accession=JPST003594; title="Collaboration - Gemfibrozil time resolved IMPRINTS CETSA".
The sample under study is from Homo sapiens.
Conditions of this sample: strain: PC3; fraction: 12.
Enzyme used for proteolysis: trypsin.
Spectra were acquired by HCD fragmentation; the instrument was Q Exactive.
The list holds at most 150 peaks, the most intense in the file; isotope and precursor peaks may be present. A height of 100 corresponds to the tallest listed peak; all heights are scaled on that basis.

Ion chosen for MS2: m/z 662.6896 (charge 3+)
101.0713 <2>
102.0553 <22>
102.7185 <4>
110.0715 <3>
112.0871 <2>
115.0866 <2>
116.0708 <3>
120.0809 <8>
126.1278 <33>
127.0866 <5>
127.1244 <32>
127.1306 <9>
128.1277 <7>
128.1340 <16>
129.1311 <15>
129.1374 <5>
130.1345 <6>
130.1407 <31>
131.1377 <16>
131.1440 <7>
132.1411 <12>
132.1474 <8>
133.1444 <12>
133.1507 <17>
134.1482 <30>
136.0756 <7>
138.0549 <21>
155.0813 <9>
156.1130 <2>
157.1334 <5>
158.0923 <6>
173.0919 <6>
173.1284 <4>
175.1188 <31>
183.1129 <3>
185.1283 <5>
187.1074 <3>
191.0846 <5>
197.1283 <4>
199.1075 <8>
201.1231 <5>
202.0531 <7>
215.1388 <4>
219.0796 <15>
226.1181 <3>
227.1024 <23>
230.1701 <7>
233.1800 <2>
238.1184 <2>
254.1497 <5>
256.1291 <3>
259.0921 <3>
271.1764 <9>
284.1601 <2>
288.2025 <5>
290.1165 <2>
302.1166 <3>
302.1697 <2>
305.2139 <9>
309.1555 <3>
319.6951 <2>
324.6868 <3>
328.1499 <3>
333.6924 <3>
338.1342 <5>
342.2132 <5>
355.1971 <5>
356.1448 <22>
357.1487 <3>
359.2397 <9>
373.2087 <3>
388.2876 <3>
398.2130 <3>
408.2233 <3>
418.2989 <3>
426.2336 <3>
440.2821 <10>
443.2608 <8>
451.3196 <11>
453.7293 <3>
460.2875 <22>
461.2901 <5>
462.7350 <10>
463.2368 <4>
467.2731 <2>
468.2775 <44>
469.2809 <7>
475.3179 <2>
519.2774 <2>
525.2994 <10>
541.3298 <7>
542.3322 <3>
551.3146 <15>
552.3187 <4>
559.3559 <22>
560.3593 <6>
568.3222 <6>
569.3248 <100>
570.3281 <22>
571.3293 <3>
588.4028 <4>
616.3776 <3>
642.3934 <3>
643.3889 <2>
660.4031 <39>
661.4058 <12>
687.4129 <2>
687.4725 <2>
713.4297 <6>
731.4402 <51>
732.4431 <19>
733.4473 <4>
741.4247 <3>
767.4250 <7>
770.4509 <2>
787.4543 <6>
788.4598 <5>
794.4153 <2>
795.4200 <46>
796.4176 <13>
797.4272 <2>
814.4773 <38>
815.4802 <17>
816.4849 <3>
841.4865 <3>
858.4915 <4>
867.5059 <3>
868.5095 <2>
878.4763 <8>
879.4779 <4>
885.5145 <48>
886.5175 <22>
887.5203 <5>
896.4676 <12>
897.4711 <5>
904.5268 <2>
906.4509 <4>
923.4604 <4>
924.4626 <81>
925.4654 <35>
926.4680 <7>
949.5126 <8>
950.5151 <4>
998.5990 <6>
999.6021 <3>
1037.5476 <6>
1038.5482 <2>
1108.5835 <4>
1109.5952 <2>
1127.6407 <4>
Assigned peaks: 175.12 = y1 +R, 288.20 = y2 +L, 359.24 = y3 +A, 460.29 = y4 +T, 559.36 = y5 +V, 660.40 = y6 +T, 731.44 = y7 +A, 878.48 = y8 +M[Oxidation], 949.51 = y9 +A, 468.28 = b1 +[TMTpro]-Y, 569.32 = b2 +T, 795.42 = b4 +PE, 924.46 = b5 +E, 1037.55 = b6 +I, 1108.58 = b7 +A, 158.09 = y1-NH3, 271.18 = y2-NH3, 342.21 = y3-NH3, 443.26 = y4-NH3, 642.39 = y6-H2O, 713.43 = y7-H2O, 814.48 = y8-CH4SO, 885.51 = y9-CH4SO, 998.60 = y10-CH4SO, 1127.64 = y11-CH4SO, 551.31 = b2-H2O, 906.45 = b5-H2O, 440.28 = a1, 541.33 = a2, 767.43 = a4, 896.47 = a5, 155.08 = AT-H2O internal, 157.13 = IA-CO internal, 173.09 = AT internal, 173.13 = TV-CO internal, 183.11 = TV-H2O internal, 185.13 = IA internal, 191.08 = AM[Oxidation]-CO internal, 199.11 = TP internal, 201.12 = TV internal, 219.08 = AM[Oxidation] internal, 227.10 = PE internal, 259.09 = EE internal, 284.16 = TVT-H2O internal, 290.12 = AM[Oxidation]A internal, 302.17 = TVT internal, 328.15 = TPE internal, 338.13 = PEE-H2O internal, 356.14 = PEE internal, 373.21 = ATVT internal, 102.06 = imm(E), 112.09 = imm(R-NH3), 136.08 = imm(Y), 305.21 = cleaved tag, 126.13 = reporter ion, 127.12 = reporter ion, 127.13 = reporter ion, 128.13 = reporter ion, 128.13 = reporter ion, 129.13 = reporter ion, 129.14 = reporter ion, 130.13 = reporter ion, 130.14 = reporter ion, 131.14 = reporter ion, 131.14 = reporter ion, 132.14 = reporter ion, 132.15 = reporter ion, 133.14 = reporter ion, 133.15 = reporter ion, 134.15 = reporter ion, 357.15 = PEE internal M+1, 461.29 = y4 M+1, 469.28 = b1 M+1, 542.33 = a2 M+1, 552.32 = b2-H2O M+1, 560.36 = y5 M+1, 570.33 = b2 M+1, 571.33 = b2 M+2, 661.41 = y6 M+1, 732.44 = y7 M+1, 733.45 = y7 M+2, 796.42 = b4 M+1, 797.43 = b4 M+2, 815.48 = y8-CH4SO M+1, 816.48 = y8-CH4SO M+2, 879.48 = y8 M+1, 886.52 = y9-CH4SO M+1, 887.52 = y9-CH4SO M+2, 897.47 = a5 M+1, 925.47 = b5 M+1, 926.47 = b5 M+2, 950.52 = y9 M+1, 999.60 = y10-CH4SO M+1, 1038.55 = b6 M+1, 1109.60 = b7 M+1
ID: [TMTpro]-YTPEEIAM[Oxidation]ATVTALR
Match probability: 99%
Also possible: n/a
Mods: a TMTpro tag on the N-terminus and oxidation on M8; Monoisotopic mass: 1985.0464 Da; Error: +0.3 ppm; Share of listed intensity explained: 85%; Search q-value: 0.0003; Taxon: Homo sapiens; Measured neutral mass: 1985.047 Da